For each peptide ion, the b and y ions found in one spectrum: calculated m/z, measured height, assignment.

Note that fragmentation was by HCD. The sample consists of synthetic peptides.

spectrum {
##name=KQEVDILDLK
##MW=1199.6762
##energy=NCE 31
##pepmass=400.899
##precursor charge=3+
147.113(788) (y_1+)
243.140(111) (b_4++)
244.658(101) (y_4++)
257.161(58) (b_2+)
260.197(966) (y_2+)
301.200(43) (y_5++)
357.195(19) (b_6++)
358.713(41) (y_6++)
375.224(515) (y_3+)
386.203(360) (b_3+)
485.272(161) (b_4+)
488.308(948) (y_4+)
600.299(1000) (b_5+)
601.392(805) (y_5+)
713.383(189) (b_6+)
716.419(71) (y_6+)
}

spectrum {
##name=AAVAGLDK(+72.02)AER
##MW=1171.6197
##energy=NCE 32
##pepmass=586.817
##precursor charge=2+
143.081(328) (b_2+)
175.119(186) (y_1+)
242.150(690) (b_3+)
304.162(43) (y_2+)
313.187(95) (b_4+)
345.674(11) (y_5++)
370.208(38) (b_5+)
375.199(94) (y_3+)
402.217(43) (y_6++)
430.727(33) (y_7++)
435.240(2) (b_9++)
466.246(69) (y_8++)
483.293(13) (b_6+)
515.780(23) (y_9++)
575.315(213) (y_4+)
598.320(6) (b_7+)
690.342(408) (y_5+)
803.426(158) (y_6+)
860.447(1000) (y_7+)
869.473(1) (b_9+)
931.484(969) (y_8+)
1030.553(111) (y_9+)
1101.590(7) (y_10+)
}

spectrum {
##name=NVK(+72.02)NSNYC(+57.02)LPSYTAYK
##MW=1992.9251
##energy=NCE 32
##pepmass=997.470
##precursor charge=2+
147.113(93) (y_1+)
214.119(69) (b_2+)
310.176(163) (y_2+)
381.213(166) (y_3+)
414.235(352) (b_3+)
471.750(30) (y_8++)
482.261(168) (y_4+)
528.278(11) (b_4+)
615.310(122) (b_5+)
645.324(34) (y_5+)
732.356(42) (y_6+)
829.409(1000) (y_7+)
842.885(30) (b_14++)
942.493(241) (y_8+)
1052.447(21) (b_8+)
}

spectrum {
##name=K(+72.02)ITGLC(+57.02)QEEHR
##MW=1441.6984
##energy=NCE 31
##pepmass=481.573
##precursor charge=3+
156.593(110) (y_2++)
175.119(1000) (y_1+)
221.114(38) (y_3++)
285.635(110) (y_4++)
293.184(27) (b_5++)
312.178(785) (y_2+)
314.207(543) (b_2+)
415.255(243) (b_3+)
441.220(625) (y_3+)
472.277(543) (b_4+)
514.733(363) (y_8++)
570.263(829) (y_4+)
585.361(289) (b_5+)
698.322(892) (y_5+)
745.391(18) (b_6+)
858.352(16) (y_6+)
1028.458(57) (y_8+)
}

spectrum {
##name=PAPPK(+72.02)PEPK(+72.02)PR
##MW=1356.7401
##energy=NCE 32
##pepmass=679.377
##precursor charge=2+
169.097(83) (b_2+)
175.119(20) (y_1+)
266.150(15) (b_3+)
272.172(13) (y_2+)
363.203(4) (b_4+)
398.222(7) (y_6++)
472.288(3) (y_3+)
498.280(41) (y_7++)
546.806(96) (y_8++)
563.319(18) (b_5+)
569.341(62) (y_4+)
595.332(1000) (y_9++)
630.851(8) (y_10++)
698.383(4) (y_5+)
789.414(2) (b_7+)
795.436(170) (y_6+)
995.552(14) (y_7+)
1086.583(1) (b_9+)
1092.605(92) (y_8+)
1183.636(1) (b_10+)
1189.658(39) (y_9+)
1260.695(5) (y_10+)
}

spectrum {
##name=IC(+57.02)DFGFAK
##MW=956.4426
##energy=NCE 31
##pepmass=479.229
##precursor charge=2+
147.113(207) (y_1+)
218.150(212) (y_2+)
274.122(123) (b_2+)
285.158(10) (y_5++)
389.149(50) (b_3+)
422.240(200) (y_4+)
422.687(79) (y_7++)
536.217(10) (b_4+)
569.308(310) (y_5+)
593.239(19) (b_5+)
684.335(543) (y_6+)
740.307(11) (b_6+)
844.366(1000) (y_7+)
}

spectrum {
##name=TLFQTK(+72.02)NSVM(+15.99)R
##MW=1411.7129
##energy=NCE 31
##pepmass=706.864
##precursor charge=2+
175.119(560) (y_1+)
215.139(1000) (b_2+)
322.154(180) (y_2+)
362.207(235) (b_3+)
411.711(30) (y_6++)
421.223(137) (y_3+)
453.240(55) (b_7++)
462.234(183) (y_7++)
508.255(276) (y_4+)
526.264(149) (y_8++)
599.798(67) (y_9++)
622.298(443) (y_5+)
822.414(349) (y_6+)
923.461(513) (y_7+)
992.505(10) (b_8+)
1051.520(351) (y_8+)
1198.589(248) (y_9+)
}